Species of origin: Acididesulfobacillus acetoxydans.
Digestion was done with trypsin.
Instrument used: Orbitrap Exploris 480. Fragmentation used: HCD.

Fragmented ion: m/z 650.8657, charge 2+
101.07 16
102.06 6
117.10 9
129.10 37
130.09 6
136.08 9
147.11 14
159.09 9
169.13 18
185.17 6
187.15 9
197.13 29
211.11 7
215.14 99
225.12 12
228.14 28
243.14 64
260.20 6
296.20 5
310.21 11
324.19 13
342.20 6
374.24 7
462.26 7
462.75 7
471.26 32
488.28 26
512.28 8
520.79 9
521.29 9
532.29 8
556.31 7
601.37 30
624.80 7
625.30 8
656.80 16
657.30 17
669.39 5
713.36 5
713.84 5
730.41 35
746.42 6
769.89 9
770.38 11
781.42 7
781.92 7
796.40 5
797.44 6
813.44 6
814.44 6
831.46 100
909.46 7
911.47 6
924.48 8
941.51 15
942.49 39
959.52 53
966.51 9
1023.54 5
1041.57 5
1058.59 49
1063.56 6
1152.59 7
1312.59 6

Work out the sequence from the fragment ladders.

For the precursor at m/z 650.8657 in charge state 2+, the neutral mass is 1299.717 Da.

y series read C-terminus first; origin at water plus a proton (19.018):
y1 147.11: +128.09 = K
y2 260.20: +113.09 = L/I
y3 374.24: +114.04 = N
y4 488.28: +114.04 = N
y5 601.37: +113.09 = L/I
y6 730.41: +129.04 = E
y7 831.46: +101.05 = T
y8 959.52: +128.06 = Q
y9 1058.59: +99.07 = V
What remains between the final y ion and the whole peptide (MH+)? 242.13 = maybe E + L/I, or K + N; order not shown

b ions in order from the N-terminus, measured from a proton (1.007):
b2 243.14: +242.13 = maybe E + L/I, or K + N; order not shown
b3 342.20: +99.06 = V
b(n) 813.44: +471.24 = an unassigned stretch

Together the steps give <242.13>VQTELNNLK, with each open stretch written as its mass. L = Leu or Ile.

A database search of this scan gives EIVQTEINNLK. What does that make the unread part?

242.13 Da is EI, whose residues add up to 242.127.
Peptide mass: 1299.703 Da (calculated).

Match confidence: confident, 99%
Fragment matches: Q immonium at 101.07 | a1 at 102.06 | y1-H2O at 129.10 | y1-NH3 at 130.09 | y1 at 147.11 | a2 at 215.14 | b2-H2O at 225.12 | internal-VQ at 228.14 | b2 at 243.14 | y2 at 260.20 | b3-H2O at 324.19 | b3 at 342.20 | y3 at 374.24 | y4-NH3 at 471.26 | y4 at 488.28 | y9-H2O++ at 520.79 | y9-H2O++ M+1 at 521.29 | y5 at 601.37 | y6 at 730.41 | b7 at 813.44 | y7-NH3 at 814.44 | y7 at 831.46 | b8-H2O at 909.46 | y8-H2O at 941.51 | y8-NH3 at 942.49 | y8 at 959.52 | y9-NH3 at 1041.57 | y9 at 1058.59